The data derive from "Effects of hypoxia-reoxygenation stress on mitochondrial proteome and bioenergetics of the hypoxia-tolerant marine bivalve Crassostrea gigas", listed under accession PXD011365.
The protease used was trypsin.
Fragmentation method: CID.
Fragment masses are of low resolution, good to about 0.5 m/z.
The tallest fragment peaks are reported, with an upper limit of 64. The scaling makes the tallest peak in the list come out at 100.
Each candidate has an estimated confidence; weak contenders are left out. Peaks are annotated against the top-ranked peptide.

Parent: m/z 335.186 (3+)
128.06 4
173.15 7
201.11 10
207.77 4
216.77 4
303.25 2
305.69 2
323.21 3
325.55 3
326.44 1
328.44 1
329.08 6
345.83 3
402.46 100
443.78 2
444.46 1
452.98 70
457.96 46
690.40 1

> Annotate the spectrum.
402.46: y6(2+)
452.98: y7(2+)
201.11: b2
173.15: a2
216.77: y3(2+)
345.83: y5(2+)
443.78: y7-H2O(2+)
303.25: y2
690.40: y5

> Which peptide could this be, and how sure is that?
1. VTLEEEKR	99%

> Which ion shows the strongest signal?
Peak at m/z 402.46, assigned y6(2+): the last 6 residues (LEEEKR), charge 2+.

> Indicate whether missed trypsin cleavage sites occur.
Missed after K7; count 1.